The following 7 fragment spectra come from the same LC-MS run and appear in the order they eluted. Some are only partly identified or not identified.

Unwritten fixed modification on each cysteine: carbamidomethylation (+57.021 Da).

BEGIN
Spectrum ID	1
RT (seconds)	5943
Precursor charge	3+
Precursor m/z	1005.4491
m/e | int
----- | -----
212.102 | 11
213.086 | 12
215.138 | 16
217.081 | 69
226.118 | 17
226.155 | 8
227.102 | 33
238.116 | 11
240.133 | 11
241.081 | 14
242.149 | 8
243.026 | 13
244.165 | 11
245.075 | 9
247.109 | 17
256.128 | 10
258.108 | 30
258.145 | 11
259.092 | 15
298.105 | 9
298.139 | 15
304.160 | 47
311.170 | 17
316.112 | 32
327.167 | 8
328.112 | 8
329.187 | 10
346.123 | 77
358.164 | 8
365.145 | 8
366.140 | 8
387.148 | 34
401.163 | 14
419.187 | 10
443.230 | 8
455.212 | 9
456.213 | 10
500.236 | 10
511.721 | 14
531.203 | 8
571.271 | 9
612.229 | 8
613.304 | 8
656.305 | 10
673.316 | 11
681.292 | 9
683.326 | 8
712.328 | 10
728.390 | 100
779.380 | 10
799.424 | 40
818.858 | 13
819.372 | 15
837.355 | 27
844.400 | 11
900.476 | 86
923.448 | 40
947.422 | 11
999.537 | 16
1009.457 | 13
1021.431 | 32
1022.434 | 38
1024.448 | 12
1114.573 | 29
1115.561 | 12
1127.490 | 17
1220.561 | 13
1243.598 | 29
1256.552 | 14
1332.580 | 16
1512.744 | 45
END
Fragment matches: 217.081 (b2), 241.081 (int(EE-H2O)), 245.075 (int(ED)), 259.092 (int(EE)), 304.160 (y2), 316.112 (int(AED)), 328.112 (b3-H2O), 346.123 (b3), 419.187 (y3), 500.236 (y4-H2O), 613.304 (y11-H2O++), 728.390 (y6), 799.424 (y7), 900.476 (y8), 999.537 (y9), 1114.573 (y10), 1243.598 (y11), 1512.744 (y14)
Leading candidate: SEELGS(+79.97)ETSDAKSTPTAEDVTAPLVDER
Probability correct: 0.30
Next best: SEELGSETSDAKST(+79.97)PTAEDVTAPLVDER, probability 0.25; SEELGSETS(+79.97)DAKSTPTAEDVTAPLVDER, probability 0.15; SEELGSETSDAKS(+79.97)TPTAEDVTAPLVDER, probability 0.10

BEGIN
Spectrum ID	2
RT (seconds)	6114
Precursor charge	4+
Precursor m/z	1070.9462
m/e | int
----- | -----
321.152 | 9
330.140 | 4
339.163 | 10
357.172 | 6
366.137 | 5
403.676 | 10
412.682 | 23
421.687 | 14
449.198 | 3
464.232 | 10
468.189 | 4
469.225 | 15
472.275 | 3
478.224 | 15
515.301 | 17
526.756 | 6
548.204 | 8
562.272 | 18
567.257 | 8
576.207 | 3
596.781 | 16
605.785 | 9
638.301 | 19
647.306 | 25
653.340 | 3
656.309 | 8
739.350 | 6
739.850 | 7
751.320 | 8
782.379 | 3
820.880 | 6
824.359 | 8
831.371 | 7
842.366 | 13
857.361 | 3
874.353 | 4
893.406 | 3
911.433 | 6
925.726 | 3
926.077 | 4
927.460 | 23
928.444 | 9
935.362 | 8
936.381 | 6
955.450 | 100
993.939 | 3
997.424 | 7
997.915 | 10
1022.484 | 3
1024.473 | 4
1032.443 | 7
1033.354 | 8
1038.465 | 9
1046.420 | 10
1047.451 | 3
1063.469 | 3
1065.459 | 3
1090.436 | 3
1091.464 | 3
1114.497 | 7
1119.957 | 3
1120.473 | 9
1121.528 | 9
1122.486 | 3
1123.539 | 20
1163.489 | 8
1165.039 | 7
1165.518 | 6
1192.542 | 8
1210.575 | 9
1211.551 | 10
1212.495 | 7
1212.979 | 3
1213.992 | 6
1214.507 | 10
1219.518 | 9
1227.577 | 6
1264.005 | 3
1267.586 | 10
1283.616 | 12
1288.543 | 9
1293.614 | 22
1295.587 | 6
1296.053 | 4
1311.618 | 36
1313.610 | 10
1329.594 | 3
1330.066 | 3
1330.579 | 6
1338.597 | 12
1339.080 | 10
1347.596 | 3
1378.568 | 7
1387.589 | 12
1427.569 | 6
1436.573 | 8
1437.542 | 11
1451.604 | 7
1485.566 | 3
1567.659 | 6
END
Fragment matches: 357.172 (int(PAST)), 412.682 (b8-H2O++), 421.687 (b8++), 469.225 (b9-H2O++), 478.224 (b9++), 515.301 (y4), 526.756 (b10++), 562.272 (b11++), 567.257 (b5), 596.781 (b12-H2O++), 605.785 (b12++), 647.306 (b13-H2O++), 656.309 (b13++), 739.350 (b15-H3PO4++), 739.850 (b15-H3PO4++ iso1), 751.320 (y6-H3PO4), 820.880 (b16-H3PO4++), 824.359 (b8-H2O), 842.366 (b8), 927.460 (a9), 955.450 (b9), 993.939 (b20-H3PO4++), 1033.354 (y8-H2O), 1046.420 (y18-H2O++), 1123.539 (b11), 1210.575 (b12), 1212.979 (y22-NH3++), 1283.616 (a13), 1293.614 (b13-H2O), 1311.618 (b13), 1427.569 (p+++), 1436.573 (y26-H3PO4++), 1485.566 (y26++)
Leading candidate: SRGEHSSTLPASTPS(+79.97)YTSGTSPTSLSSLEEDSDS(+79.97)S(+79.97)PSRR
Probability correct: 0.20
Next best: SRGEHSSTLPASTPS(+79.97)YTSGTS(+79.97)PTSLSSLEEDSDSS(+79.97)PSRR, probability 0.20

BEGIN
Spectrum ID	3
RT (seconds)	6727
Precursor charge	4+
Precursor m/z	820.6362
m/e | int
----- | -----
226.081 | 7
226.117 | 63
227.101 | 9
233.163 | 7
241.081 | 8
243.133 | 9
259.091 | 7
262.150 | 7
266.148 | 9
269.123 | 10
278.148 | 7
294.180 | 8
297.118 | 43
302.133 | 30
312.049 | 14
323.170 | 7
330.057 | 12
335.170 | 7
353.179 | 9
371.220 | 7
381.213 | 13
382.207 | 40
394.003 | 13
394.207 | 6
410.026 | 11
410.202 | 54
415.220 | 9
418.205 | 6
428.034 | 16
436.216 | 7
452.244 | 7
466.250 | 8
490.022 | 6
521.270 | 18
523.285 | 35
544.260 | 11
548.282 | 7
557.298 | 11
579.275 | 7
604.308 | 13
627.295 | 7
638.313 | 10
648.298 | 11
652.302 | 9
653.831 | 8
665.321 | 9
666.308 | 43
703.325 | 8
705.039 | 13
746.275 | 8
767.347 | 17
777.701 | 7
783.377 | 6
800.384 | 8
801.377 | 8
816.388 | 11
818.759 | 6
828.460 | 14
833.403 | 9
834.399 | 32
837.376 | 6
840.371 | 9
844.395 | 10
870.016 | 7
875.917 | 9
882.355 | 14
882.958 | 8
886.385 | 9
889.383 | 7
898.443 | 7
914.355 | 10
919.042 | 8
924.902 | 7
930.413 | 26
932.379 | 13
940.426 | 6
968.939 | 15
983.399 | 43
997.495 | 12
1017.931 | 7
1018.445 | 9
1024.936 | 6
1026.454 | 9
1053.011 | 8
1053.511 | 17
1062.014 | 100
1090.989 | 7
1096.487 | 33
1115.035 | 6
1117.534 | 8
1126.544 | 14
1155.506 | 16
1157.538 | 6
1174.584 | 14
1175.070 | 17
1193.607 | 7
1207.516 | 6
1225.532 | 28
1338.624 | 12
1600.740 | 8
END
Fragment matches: 262.150 (y5++), 266.148 (int(PPA)), 294.180 (y2), 323.170 (int(PQP)), 353.179 (int(PPAS)), 381.213 (y3), 394.207 (int(PAPQ)), 410.202 (b4-H3PO4), 452.244 (y4), 521.270 (int(PPASPA)), 523.285 (y5), 638.313 (y6), 665.321 (b7-H3PO4), 746.275 (b7-NH3), 767.347 (y7), 783.377 (y21+++), 833.403 (b9-H3PO4), 834.399 (b9-H3PO4 iso1), 898.443 (y16++), 914.355 (b9-NH3), 930.413 (y8), 1053.011 (y19-H2O++), 1053.511 (y19-NH3++), 1062.014 (y19++), 1117.534 (y20-NH3++), 1126.544 (y10), 1174.584 (y21++), 1175.070 (b22++)
Leading candidate: TQT(+79.97)PPASPAPQPTEERLPSSPVYEDAASFK via the M+1 peak
Probability correct: 0.35
Next best: TQTPPAS(+79.97)PAPQPTEERLPSSPVYEDAASFK via the M+1 peak, probability 0.25; T(+79.97)Q(+0.98)TPPASPAPQPTEERLPSSPVYEDAASFK, probability 0.20; T(+79.97)QTPPASPAPQPTEERLPSSPVYEDAASFK via the M+1 peak, probability 0.10

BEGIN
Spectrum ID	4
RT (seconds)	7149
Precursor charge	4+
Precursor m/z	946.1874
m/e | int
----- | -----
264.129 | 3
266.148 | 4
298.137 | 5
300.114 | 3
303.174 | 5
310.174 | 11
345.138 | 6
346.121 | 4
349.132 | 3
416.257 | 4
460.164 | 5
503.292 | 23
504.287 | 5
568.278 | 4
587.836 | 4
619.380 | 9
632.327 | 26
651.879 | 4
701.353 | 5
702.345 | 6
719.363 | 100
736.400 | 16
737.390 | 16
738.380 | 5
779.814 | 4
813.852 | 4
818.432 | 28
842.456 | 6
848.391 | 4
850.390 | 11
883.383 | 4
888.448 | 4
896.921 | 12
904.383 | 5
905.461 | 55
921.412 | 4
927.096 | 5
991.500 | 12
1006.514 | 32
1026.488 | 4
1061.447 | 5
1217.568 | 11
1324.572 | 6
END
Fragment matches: 303.174 (y2), 346.121 (int(DET)), 416.257 (y3), 503.292 (y4), 568.278 (y10++), 632.327 (y5), 701.353 (y6-H2O), 702.345 (y6-NH3), 719.363 (y6), 736.400 (b6), 818.432 (y7), 888.448 (y8-NH3), 905.461 (y8), 1006.514 (y9), 1061.447 (y28+++)
Leading candidate: KTQQLHPVLQKPS(+79.97)VFGDDSDDDDETSVSESLQR via the M+1 peak
Probability correct: 0.30
Next best: KTQQLHPVLQKPSVFGDDS(+79.97)DDDDETSVSESLQR via the M+1 peak, probability 0.20; KTQQ(+0.98)LHPVLQKPS(+79.97)VFGDDSDDDDETSVSESLQR, probability 0.15; KTQ(+0.98)QLHPVLQKPS(+79.97)VFGDDSDDDDETSVSESLQR, probability 0.15

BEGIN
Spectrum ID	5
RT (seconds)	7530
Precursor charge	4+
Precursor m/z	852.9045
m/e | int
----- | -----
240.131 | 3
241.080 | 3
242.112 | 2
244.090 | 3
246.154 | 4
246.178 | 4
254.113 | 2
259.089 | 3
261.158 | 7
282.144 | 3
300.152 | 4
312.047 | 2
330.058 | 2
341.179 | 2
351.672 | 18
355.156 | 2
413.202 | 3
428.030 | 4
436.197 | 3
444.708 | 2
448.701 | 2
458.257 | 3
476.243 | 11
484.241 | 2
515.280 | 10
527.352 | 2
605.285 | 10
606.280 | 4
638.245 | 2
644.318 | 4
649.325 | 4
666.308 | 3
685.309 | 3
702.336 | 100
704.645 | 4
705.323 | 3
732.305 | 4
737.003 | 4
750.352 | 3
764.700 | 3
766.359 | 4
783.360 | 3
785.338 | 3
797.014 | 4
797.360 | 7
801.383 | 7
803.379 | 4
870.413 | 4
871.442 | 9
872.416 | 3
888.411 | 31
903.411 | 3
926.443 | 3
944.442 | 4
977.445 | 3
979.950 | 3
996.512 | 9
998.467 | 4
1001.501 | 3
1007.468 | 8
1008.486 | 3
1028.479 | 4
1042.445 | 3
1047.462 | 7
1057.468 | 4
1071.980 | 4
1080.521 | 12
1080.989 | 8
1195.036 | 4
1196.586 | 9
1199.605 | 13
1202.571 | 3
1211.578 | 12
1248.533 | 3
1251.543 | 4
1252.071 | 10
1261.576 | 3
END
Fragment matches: 246.154 (y2), 282.144 (int(PSP)), 351.672 (y6++), 436.197 (y7-NH3++), 444.708 (y7++), 476.243 (y4), 605.285 (y5), 606.280 (b11-H3PO4++), 685.309 (y6-NH3), 702.336 (y6), 704.645 (b19+++), 870.413 (y7-H2O), 888.411 (y7), 944.442 (y17-NH3++), 1001.501 (y8), 1007.468 (b19-H3PO4++), 1047.462 (b19-H2O++), 1195.036 (b22-H2O++), 1199.605 (y10), 1252.071 (b23-NH3++)
Leading candidate: ERSEKEAQS(+79.97)PSPPHPVSMGPPTLWPETEAR via the M+1 peak
Probability correct: 0.45
Next best: ERSEKEAQSPS(+79.97)PPHPVSMGPPTLWPETEAR via the M+1 peak, probability 0.35; ERS(+79.97)EKEAQSPSPPHPVSMGPPTLWPETEAR via the M+1 peak, probability 0.10

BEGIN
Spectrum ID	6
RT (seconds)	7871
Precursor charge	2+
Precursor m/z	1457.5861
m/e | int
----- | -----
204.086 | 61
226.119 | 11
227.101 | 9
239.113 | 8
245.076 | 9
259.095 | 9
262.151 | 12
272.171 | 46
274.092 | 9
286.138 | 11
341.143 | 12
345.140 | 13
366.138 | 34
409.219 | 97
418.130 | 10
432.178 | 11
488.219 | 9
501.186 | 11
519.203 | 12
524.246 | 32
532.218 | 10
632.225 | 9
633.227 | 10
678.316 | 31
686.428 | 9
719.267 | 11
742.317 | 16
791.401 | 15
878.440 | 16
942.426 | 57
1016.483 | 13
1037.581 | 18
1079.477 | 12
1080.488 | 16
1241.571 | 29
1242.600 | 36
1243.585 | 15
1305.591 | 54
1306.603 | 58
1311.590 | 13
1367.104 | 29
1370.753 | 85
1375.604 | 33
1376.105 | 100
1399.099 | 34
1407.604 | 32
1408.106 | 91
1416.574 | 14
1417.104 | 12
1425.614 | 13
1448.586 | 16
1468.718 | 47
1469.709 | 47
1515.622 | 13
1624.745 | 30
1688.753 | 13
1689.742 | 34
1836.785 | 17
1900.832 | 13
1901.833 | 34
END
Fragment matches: 262.151 (y2), 345.140 (b3), 409.219 (y3), 519.203 (b5), 524.246 (y4), 678.316 (y6-CH4SO), 719.267 (b7-H2O), 742.317 (y6), 791.401 (y7-CH4SO), 878.440 (y8-CH4SO), 942.426 (y8), 1305.591 (y11), 1306.603 (y11 iso1), 1407.604 (p-H3PO4++), 1408.106 (p-H3PO4++ iso1)
Leading candidate: SEQSSMSIEFGQES(+79.97)PEHSLAM(+15.99)DFSR via the M+2 peak
Probability correct: 0.90
Chemical formula: C117H179N32O49PS2

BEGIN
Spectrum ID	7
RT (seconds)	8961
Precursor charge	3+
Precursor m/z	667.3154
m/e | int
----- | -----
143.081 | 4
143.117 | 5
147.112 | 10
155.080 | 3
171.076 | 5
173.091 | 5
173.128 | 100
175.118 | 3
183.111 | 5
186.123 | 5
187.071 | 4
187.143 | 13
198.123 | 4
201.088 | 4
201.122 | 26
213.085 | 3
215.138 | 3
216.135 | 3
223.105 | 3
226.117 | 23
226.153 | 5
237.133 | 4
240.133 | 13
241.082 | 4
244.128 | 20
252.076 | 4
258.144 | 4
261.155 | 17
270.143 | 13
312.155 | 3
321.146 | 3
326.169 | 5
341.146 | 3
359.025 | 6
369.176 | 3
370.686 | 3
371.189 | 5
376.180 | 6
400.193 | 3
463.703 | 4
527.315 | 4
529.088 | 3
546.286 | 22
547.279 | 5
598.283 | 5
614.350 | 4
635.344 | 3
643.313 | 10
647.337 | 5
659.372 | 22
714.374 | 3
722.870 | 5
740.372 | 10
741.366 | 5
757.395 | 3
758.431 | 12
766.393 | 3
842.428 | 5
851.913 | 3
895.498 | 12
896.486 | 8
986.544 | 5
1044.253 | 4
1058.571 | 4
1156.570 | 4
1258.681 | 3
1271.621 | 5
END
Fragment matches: 173.128 (a2), 183.111 (b2-H2O), 187.071 (int(GE)), 201.122 (b2), 237.133 (int(HV)), 244.128 (y2-NH3), 261.155 (y2), 270.143 (b3-H3PO4), 371.189 (b4-H3PO4), 376.180 (y3), 400.193 (int(YHV)), 546.286 (y5), 659.372 (y6), 714.374 (y13-NH3++), 722.870 (y13++), 757.395 (y14-H2O++), 758.431 (y7), 766.393 (y14++), 895.498 (y8), 1058.571 (y9), 1258.681 (y11)
Leading candidate: SLS(+79.97)TSGESLYHVLGLDKN
Probability correct: 0.65
Next best: SLST(+79.97)SGESLYHVLGLDKN, probability 0.10; SLSTS(+79.97)GESLYHVLGLDKN, probability 0.10; S(+79.97)LSTSGESLYHVLGLDKN, probability 0.10

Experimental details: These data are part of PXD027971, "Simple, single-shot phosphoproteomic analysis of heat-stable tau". Species in the dataset: Macaca mulatta and Rattus norvegicus. The sample: material: dorsolateral prefrontal cortex; time: 7 years of age; age group: young; extract: heat-stable fraction, TiO2 phosphopeptide enrichment. The protease used was trypsin. Source instrument: Q Exactive.